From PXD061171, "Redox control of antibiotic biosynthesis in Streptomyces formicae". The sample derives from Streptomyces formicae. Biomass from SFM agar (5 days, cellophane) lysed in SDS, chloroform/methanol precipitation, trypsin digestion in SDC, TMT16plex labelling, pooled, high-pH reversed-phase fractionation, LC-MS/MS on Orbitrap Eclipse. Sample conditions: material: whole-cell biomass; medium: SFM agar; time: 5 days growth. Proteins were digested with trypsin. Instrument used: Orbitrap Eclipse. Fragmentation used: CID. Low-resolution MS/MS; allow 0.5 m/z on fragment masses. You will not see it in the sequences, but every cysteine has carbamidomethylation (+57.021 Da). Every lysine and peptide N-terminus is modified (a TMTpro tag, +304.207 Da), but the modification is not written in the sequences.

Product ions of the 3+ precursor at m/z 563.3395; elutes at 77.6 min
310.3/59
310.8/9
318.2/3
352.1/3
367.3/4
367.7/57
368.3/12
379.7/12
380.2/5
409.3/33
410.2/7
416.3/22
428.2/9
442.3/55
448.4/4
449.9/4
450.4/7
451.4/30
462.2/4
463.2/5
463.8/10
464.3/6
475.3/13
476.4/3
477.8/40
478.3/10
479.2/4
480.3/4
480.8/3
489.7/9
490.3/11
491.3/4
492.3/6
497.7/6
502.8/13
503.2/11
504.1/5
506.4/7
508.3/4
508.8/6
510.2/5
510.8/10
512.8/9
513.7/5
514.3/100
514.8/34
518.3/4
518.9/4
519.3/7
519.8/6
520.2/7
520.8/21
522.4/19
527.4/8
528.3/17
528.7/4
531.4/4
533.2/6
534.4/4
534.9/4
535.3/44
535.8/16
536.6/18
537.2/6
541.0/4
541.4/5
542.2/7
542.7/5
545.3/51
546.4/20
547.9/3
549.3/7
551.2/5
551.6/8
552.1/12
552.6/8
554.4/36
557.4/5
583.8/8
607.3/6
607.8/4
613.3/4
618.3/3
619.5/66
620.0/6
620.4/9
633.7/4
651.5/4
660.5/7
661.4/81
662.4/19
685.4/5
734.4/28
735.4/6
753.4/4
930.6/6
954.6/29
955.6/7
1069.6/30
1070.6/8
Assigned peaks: 451.4 is y1 +K | 522.4 is y2 +A | 619.5 is y3 +P | 310.3 is y3^2 | 734.4 is y4 +D | 367.7 is y4^2 | 930.6 is y6 +PV | 514.3 is y7^2 +P | 475.3 is b2 +AV | 661.4 is b3 +W | 428.2 is b5^2 +PP | 954.6 is b6 +V | 477.8 is b6^2 | 1069.6 is b7 +D | 535.3 is b7^2 | 583.8 is b8^2 +P | 476.4 is b2+i | 662.4 is b3+i | 735.4 is y4+i | 955.6 is b6+i | 1070.6 is b7+i
Peptide: AVWPPVDPAK
Match confidence: high
Mods: only the fixed ones; Chemical formula: C68[13C]14H128N14[15N]4O19; Mass error: +0.7 ppm; Bonds covered: 8 of 9; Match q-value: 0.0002; Observed mass: 1686.997 Da